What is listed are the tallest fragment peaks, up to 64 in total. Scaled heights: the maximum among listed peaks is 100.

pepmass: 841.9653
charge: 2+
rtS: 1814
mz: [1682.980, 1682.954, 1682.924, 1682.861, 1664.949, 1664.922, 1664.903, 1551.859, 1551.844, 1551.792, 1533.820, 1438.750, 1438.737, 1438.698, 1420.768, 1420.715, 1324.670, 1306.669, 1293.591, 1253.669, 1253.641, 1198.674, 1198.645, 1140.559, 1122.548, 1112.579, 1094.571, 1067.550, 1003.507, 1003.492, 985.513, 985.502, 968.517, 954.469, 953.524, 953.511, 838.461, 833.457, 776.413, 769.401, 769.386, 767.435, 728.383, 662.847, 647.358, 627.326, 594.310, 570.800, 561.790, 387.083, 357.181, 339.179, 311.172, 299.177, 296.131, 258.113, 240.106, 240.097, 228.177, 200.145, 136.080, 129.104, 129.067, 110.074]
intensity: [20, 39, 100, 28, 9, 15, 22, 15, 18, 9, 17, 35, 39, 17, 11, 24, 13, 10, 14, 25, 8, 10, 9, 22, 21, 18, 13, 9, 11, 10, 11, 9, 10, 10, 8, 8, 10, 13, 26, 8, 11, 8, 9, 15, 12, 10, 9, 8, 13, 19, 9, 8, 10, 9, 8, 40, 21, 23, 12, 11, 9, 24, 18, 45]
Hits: {"EQVKNFVASHIANIL": "99%"}
Mods: none
Elemental formula: C76H123N21O22
Error: +0.5 ppm
Cleavages seen: 11 of 14
Protein: Apolipoprotein B-100 (APOB, P04114)
Neutral mass: 1681.916 Da
Labelled peaks: H immonium 110.074, b2-H2O 240.097, b2 258.113, internal ASH 296.131, b3 357.181, b10-H2O^2 561.790, b10^2 570.800, b11^2 627.326, b12^2 662.847, b6-H2O 728.383, y7 767.435, b14^2 776.413, precursor-NH3^2 833.457, y8 838.461, b9-H2O 985.513, b9 1003.507, a10 1112.579, b10-H2O 1122.548, b10 1140.559, y11 1198.645, b11 1253.669, b12-H2O 1306.669, b12 1324.670, b13-H2O 1420.715, b13 1438.750, b14-H2O 1533.820, b14 1551.844

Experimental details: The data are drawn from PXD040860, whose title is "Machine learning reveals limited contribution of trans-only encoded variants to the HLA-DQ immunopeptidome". The sample under study is from Homo sapiens. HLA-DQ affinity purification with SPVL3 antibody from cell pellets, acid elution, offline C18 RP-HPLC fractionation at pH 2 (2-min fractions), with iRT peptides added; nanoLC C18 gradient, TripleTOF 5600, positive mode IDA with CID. Conditions of this sample: run type: fraction series; strain: IHW09084; material: HLA-homozygous B lymphoblastoid cells; medium: RPMI with 15% fetal bovine serum and sodium pyruvate; extract: HLA-DQ-bound peptides (SPVL3 antibody affinity eluate); fraction: RP-HPLC fraction 24. Digestion enzyme: none used. Measurements were performed with TripleTOF 5600 as the instrument.